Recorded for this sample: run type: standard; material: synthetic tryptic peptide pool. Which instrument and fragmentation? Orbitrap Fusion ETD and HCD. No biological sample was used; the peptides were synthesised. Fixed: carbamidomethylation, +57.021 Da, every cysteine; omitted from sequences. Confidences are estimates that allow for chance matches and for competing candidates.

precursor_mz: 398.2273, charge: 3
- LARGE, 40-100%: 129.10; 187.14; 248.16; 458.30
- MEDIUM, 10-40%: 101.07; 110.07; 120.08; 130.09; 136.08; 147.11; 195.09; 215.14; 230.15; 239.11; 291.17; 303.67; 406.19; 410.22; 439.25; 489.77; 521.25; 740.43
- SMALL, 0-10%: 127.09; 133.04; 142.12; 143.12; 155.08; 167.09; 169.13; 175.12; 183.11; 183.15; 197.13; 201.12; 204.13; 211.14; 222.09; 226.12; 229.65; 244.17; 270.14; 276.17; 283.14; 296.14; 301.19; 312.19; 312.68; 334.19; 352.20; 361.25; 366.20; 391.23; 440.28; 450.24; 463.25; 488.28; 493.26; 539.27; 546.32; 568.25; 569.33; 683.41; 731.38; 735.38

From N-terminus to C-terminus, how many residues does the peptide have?
Its length is 11 residues.

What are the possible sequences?
* TLTHGPQPLTK [99%]

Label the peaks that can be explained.
101.07 imm. Q | 110.07 imm. H | 127.09 int. GP-CO | 129.10 y1-H2O | 130.09 y1-NH3 | 147.11 y1 | 155.08 int. GP | 167.09 int. HG-CO | 183.15 int. PL-CO | 187.14 a2 | 195.09 int. HG | 197.13 b2-H2O | 211.14 int. PL | 215.14 b2 | 226.12 int. PQ | 229.65 y4 2+ | 230.15 y2-H2O | 239.11 int. TH | 248.16 y2 | 283.14 int. GPQ | 296.14 int. THG | 312.19 int. PLT | 334.19 int. LTH-H2O | 352.20 int. LTH | 361.25 y3 | 439.25 y8 2+ | 440.28 y4-H2O | 458.30 y4 | 489.77 y9 2+ | 546.32 y10 2+ | 569.33 y5-NH3 | 683.41 y6 | 735.38 b7 | 740.43 y7

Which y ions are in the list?
y1, y2, y3, y4, y6, y7, y8, y9 and y10.

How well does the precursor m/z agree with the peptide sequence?
Error -0.9 ppm vs. calculated m/z 398.2277.

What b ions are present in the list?
b2 and b7.